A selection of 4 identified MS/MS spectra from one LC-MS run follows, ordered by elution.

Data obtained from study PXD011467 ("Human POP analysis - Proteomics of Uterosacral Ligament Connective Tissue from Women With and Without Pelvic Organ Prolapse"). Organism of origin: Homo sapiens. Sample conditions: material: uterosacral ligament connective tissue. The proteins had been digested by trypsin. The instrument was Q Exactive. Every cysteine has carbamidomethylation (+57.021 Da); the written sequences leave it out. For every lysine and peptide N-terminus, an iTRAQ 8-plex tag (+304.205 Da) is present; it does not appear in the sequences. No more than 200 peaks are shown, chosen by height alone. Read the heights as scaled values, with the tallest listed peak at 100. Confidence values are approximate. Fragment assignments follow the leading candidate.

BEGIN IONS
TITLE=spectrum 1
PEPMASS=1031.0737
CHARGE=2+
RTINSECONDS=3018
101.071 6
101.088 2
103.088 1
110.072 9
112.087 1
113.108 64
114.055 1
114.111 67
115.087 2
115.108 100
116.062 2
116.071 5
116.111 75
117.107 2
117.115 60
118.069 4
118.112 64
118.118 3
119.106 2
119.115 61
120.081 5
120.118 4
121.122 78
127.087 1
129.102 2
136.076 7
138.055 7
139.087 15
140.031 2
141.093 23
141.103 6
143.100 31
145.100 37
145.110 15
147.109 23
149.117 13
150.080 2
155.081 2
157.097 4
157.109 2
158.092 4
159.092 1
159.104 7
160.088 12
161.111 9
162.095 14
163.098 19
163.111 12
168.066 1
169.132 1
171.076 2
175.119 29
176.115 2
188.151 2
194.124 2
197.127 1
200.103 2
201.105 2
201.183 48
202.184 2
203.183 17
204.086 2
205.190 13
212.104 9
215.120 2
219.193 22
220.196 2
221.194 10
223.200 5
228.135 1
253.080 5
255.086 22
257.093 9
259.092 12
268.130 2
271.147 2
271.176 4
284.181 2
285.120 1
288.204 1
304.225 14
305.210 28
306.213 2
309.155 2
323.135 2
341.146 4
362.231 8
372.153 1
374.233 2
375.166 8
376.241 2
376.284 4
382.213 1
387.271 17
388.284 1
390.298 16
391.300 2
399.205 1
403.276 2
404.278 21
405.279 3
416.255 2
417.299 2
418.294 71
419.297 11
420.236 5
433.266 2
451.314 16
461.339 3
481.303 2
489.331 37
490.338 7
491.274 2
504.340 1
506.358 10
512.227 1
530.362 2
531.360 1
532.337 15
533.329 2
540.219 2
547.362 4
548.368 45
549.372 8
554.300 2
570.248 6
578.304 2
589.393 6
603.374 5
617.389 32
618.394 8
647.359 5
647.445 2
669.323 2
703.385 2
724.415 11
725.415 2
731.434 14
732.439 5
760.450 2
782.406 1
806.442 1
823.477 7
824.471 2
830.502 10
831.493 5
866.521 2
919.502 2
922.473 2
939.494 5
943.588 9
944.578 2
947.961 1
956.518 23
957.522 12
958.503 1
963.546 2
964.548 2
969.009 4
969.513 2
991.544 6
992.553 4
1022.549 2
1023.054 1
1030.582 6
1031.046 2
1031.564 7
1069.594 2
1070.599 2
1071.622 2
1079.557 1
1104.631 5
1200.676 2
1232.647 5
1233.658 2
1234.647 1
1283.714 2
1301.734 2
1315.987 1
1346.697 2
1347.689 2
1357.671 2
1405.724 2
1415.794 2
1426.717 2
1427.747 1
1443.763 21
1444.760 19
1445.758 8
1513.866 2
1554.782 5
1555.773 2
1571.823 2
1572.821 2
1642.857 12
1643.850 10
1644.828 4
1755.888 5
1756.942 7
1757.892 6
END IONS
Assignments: 175.119 [y1] | 288.204 [y2] | 387.271 [y3] | 956.518 [y8] | 1069.594 [y9] | 1232.647 [y10] | 1346.697 [y11] | 1443.763 [y12] | 1571.823 [y13] | 1642.857 [y14] | 418.294 [b1] | 489.331 [b2] | 617.389 [b3] | 991.544 [b6] | 1104.631 [b7] | 157.109 [y1-H2O] | 158.092 [y1-NH3] | 271.176 [y2-NH3] | 939.494 [y8-NH3] | 1426.717 [y12-NH3] | 1554.782 [y13-NH3] | 1755.888 [b13-NH3] | 390.298 [a1] | 461.339 [a2] | 589.393 [a3] | 963.546 [a6] | 372.153 [internal-QQD] | 375.166 [internal-PNY] | 570.248 [internal-PTQQD] | 101.071 [Imm-Q] | 112.087 [Imm-R-NH3] | 136.076 [Imm-Y] | 305.210 [whole tag] | 113.108 [reporter ion] | 114.111 [reporter ion] | 115.108 [reporter ion] | 116.111 [reporter ion] | 117.107 [reporter ion] | 117.115 [reporter ion] | 118.112 [reporter ion] | 118.118 [reporter ion] | 119.106 [reporter ion] | 119.115 [reporter ion] | 120.118 [reporter ion] | 121.122 [reporter ion] | 306.213 [whole tag isotope] | 391.300 [a1 isotope] | 419.297 [b1 isotope] | 490.338 [b2 isotope] | 618.394 [b3 isotope] | 957.522 [y8 isotope] | 964.548 [a6 isotope] | 992.553 [b6 isotope] | 1070.599 [y9 isotope] | 1233.658 [y10 isotope] | 1347.689 [y11 isotope] | 1444.760 [y12 isotope] | 1445.758 [y12 2nd isotope] | 1555.773 [y13-NH3 isotope] | 1572.821 [y13 isotope] | 1643.850 [y14 isotope]
Matches:
1. IAQPNYIPTQQDVLR with an M+1 precursor 0.99
Monoisotopic mass: 2059.1369 Da
Protein: Guanine nucleotide-binding protein G(i) subunit alpha-1 (GNAI1, P63096)
Position in protein: 162-176
Species: Homo sapiens

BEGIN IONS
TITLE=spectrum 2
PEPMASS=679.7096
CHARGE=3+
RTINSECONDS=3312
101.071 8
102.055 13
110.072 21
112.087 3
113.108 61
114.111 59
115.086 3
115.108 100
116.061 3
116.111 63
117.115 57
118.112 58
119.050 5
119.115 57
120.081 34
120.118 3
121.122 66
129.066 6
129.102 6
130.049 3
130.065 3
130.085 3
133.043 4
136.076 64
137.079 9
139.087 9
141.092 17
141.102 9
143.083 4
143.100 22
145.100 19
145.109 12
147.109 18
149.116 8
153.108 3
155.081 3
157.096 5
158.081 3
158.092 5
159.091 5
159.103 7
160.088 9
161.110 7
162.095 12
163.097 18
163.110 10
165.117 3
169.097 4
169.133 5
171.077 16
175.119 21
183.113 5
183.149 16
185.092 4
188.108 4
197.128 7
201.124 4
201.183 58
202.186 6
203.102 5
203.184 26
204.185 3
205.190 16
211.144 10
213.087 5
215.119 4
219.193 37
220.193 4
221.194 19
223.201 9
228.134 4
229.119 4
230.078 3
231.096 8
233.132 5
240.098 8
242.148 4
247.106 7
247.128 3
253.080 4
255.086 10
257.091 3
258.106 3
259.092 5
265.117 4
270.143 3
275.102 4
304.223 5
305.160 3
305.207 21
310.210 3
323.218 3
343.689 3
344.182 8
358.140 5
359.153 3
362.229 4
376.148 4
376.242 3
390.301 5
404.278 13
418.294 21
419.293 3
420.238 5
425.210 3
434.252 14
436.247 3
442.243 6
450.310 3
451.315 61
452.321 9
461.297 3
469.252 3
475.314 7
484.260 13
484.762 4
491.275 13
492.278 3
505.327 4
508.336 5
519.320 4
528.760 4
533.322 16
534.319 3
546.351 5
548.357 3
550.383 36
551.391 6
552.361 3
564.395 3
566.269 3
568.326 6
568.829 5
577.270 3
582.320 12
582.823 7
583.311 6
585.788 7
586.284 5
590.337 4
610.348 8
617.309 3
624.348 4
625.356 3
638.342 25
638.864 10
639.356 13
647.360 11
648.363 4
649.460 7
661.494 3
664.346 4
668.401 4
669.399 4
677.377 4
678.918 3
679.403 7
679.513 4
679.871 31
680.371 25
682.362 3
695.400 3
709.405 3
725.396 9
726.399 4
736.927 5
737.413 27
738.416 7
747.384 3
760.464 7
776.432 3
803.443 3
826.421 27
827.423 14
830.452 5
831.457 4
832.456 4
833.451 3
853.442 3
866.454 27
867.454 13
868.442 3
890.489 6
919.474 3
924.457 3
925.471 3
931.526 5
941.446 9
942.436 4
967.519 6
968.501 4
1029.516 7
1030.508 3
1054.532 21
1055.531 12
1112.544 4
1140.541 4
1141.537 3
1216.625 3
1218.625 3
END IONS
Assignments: 451.315 [y1] | 550.383 [y2] | 434.252 [b1] | 491.275 [b2] | 638.342 [b3] | 737.413 [b4] | 866.454 [b5] | 1029.516 [b6] | 1112.544 [b7-H2O] | 610.348 [a3] | 359.153 [internal-TEQ] | 101.071 [Imm-Q] | 102.055 [Imm-E] | 136.076 [Imm-Y] | 113.108 [reporter ion] | 114.111 [reporter ion] | 115.108 [reporter ion] | 116.111 [reporter ion] | 117.115 [reporter ion] | 118.112 [reporter ion] | 119.115 [reporter ion] | 120.118 [reporter ion] | 121.122 [reporter ion] | 137.079 [Imm-Y isotope] | 452.321 [y1 isotope] | 492.278 [b2 isotope] | 551.391 [y2 isotope] | 738.416 [b4 isotope] | 867.454 [b5 isotope]
Matches:
1. EGFVEYTEQVVK with an M+1 precursor 0.99
Monoisotopic mass: 2035.1087 Da

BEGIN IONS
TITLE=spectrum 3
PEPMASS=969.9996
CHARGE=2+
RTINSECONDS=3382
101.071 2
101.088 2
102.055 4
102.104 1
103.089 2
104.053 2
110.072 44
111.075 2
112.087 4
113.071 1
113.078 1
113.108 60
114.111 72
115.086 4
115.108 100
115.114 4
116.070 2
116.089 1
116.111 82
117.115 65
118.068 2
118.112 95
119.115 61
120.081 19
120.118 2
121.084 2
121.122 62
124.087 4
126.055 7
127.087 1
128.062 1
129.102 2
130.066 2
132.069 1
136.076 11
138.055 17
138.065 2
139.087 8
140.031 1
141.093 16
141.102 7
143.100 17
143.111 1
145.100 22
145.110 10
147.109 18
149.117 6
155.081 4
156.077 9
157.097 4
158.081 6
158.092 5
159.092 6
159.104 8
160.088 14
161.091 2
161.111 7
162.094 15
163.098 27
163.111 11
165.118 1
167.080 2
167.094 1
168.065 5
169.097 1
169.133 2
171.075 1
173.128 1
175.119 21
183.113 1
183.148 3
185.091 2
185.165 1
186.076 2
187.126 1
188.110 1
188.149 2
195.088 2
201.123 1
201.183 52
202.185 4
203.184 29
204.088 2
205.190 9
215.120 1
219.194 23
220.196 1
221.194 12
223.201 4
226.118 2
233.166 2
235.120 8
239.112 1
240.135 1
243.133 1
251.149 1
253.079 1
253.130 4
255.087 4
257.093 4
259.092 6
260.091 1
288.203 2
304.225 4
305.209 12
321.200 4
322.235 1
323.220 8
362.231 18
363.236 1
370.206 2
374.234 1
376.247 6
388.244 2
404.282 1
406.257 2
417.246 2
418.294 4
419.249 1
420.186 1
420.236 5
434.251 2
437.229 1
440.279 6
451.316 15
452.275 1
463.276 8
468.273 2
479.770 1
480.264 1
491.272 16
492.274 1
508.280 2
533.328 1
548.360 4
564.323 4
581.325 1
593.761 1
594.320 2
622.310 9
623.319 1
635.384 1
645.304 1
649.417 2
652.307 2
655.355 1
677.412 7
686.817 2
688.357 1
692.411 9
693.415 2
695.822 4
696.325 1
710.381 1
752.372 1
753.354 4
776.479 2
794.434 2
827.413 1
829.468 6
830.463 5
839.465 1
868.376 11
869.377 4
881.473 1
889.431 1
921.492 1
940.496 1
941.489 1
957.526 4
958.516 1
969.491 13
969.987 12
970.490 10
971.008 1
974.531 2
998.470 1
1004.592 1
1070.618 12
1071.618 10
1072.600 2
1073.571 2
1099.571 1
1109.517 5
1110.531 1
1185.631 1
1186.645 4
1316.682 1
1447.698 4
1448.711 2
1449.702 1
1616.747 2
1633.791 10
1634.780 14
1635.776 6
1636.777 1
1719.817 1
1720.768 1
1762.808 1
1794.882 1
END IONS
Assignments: 175.119 [y1] | 288.203 [y2] | 548.360 [y4] | 635.384 [y5] | 692.411 [y6] | 829.468 [y7] | 957.526 [y8] | 1070.618 [y9] | 1185.631 [y10] | 1316.682 [y11] | 1447.698 [y12] | 362.231 [b1] | 491.272 [b2] | 622.310 [b3] | 753.354 [b4] | 868.376 [b5] | 1109.517 [b7] | 652.307 [b9 2+] | 695.822 [b10 2+] | 752.372 [b11 2+] | 158.092 [y1-NH3] | 940.496 [y8-NH3] | 686.817 [b10-H2O 2+] | 1633.791 [b12-NH3] | 463.276 [a2] | 594.320 [a3] | 969.491 [prec 2+] | 101.071 [Imm-Q] | 102.055 [Imm-E] | 104.053 [Imm-M] | 110.072 [Imm-H] | 112.087 [Imm-R-NH3] | 113.108 [reporter ion] | 114.111 [reporter ion] | 115.108 [reporter ion] | 115.114 [reporter ion] | 116.111 [reporter ion] | 117.115 [reporter ion] | 118.112 [reporter ion] | 119.115 [reporter ion] | 120.118 [reporter ion] | 121.122 [reporter ion] | 111.075 [Imm-H isotope] | 363.236 [b1 isotope] | 492.274 [b2 isotope] | 623.319 [b3 isotope] | 693.415 [y6 isotope] | 696.325 [b10 2+ isotope] | 869.377 [b5 isotope] | 969.987 [prec 2+ isotope] | 970.490 [prec 2+ 2nd isotope] | 1071.618 [y9 isotope] | 1448.711 [y12 isotope] | 1449.702 [y12 2nd isotope]
Matches:
1. GEMMDLQHGSLFLR with an M+1 precursor 0.99
Monoisotopic mass: 1936.9806 Da
Protein: L-lactate dehydrogenase A chain (LDHA, P00338)
Position in protein: 60-73
Species: Homo sapiens

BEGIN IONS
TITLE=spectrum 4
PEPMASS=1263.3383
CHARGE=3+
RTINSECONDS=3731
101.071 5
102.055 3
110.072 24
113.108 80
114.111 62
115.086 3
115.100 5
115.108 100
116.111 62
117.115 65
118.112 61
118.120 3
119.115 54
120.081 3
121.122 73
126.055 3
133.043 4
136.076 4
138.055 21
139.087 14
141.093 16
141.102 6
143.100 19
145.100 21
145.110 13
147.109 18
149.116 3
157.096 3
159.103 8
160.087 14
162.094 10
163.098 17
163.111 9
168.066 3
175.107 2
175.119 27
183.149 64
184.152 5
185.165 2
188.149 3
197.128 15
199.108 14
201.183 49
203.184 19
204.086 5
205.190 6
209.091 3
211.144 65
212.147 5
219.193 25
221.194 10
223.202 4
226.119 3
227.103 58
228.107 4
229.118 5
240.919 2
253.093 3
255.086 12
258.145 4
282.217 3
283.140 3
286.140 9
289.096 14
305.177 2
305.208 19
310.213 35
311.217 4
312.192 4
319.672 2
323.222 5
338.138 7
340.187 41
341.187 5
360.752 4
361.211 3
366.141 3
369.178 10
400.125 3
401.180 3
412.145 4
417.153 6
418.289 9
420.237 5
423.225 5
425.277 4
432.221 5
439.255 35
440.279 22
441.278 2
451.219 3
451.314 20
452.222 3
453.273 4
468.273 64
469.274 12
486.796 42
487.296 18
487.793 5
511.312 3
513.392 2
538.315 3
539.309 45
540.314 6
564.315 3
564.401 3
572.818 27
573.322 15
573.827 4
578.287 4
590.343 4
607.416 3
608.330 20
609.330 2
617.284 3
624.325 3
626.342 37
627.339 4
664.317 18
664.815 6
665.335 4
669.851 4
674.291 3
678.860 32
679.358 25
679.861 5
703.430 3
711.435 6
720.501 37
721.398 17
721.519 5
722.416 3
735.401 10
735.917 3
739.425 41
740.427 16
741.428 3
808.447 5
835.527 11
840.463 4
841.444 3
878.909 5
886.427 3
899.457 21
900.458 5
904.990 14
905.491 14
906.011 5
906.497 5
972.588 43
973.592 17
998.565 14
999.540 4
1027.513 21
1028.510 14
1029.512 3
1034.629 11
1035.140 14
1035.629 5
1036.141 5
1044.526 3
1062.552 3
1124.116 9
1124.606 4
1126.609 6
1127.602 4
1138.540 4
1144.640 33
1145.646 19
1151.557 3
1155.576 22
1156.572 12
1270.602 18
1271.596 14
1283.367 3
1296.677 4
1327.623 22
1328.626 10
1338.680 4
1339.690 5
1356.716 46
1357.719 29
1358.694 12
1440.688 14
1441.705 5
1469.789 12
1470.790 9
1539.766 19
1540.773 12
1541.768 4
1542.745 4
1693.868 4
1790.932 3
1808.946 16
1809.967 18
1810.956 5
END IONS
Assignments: 175.119 [y1] | 607.416 [y2] | 720.501 [y3] | 360.752 [y3 2+] | 835.527 [y4] | 972.588 [y5] | 486.796 [y5 2+] | 1144.640 [y7] | 572.818 [y7 2+] | 1356.716 [y9] | 678.860 [y9 2+] | 1469.789 [y10] | 735.401 [y10 2+] | 904.990 [y13 2+] | 1124.116 [y17 2+] | 468.273 [b1] | 539.309 [b2] | 626.342 [b3] | 739.425 [b4] | 899.457 [b5] | 1027.513 [b6] | 1155.576 [b7] | 1270.602 [b8] | 1327.623 [b9] | 1440.688 [b10] | 1539.766 [b11] | 1126.609 [y7-H2O] | 564.315 [y7-NH3 2+] | 1339.690 [y9-NH3] | 669.851 [y9-H2O 2+] | 608.330 [b3-H2O] | 1138.540 [b7-NH3] | 440.279 [a1] | 511.312 [a2] | 711.435 [a4] | 183.149 [internal-PI-CO] | 197.128 [internal-VP] | 199.108 [internal-EP-CO] | 209.091 [internal-EP-H2O] | 211.144 [internal-PI] | 227.103 [internal-EP] | 229.118 [internal-VE] | 253.093 [internal-DH] | 286.140 [internal-N(deam)GI] | 289.096 [internal-CQ] | 310.213 [internal-IVP] | 340.187 [internal-PEI] | 417.153 [internal-CQQ] | 439.255 [internal-PIVE] | 101.071 [Imm-Q] | 102.055 [Imm-E] | 110.072 [Imm-H] | 133.043 [Imm-C(cam)] | 136.076 [Imm-Y] | 113.108 [reporter ion] | 114.111 [reporter ion] | 115.108 [reporter ion] | 116.111 [reporter ion] | 117.115 [reporter ion] | 118.112 [reporter ion] | 118.120 [reporter ion] | 119.115 [reporter ion] | 121.122 [reporter ion] | 184.152 [internal-PI-CO isotope] | 212.147 [internal-PI isotope] | 228.107 [internal-EP isotope] | 311.217 [internal-IVP isotope] | 341.187 [internal-PEI isotope] | 441.278 [a1 isotope] | 469.274 [b1 isotope] | 487.296 [y5 2+ isotope] | 540.314 [b2 isotope] | 573.322 [y7 2+ isotope] | 573.827 [y7 2+ 2nd isotope] | 609.330 [b3-H2O isotope] | 679.358 [y9 2+ isotope] | 679.861 [y9 2+ 2nd isotope] | 740.427 [b4 isotope] | 741.428 [b4 2nd isotope] | 900.458 [b5 isotope] | 905.491 [y13 2+ isotope] | 973.592 [y5 isotope] | 1028.510 [b6 isotope] | 1029.512 [b6 2nd isotope] | 1145.646 [y7 isotope] | 1156.572 [b7 isotope] | 1271.596 [b8 isotope] | 1328.626 [b9 isotope] | 1357.719 [y9 isotope] | 1470.790 [y10 isotope] | 1540.773 [b11 isotope] | 1541.768 [b11 2nd isotope]
Matches:
1. YASICQQN(deam)GIVPIVEPEILPDGDHDLKR with an M+2 precursor 0.90
Monoisotopic mass: 3784.9919 Da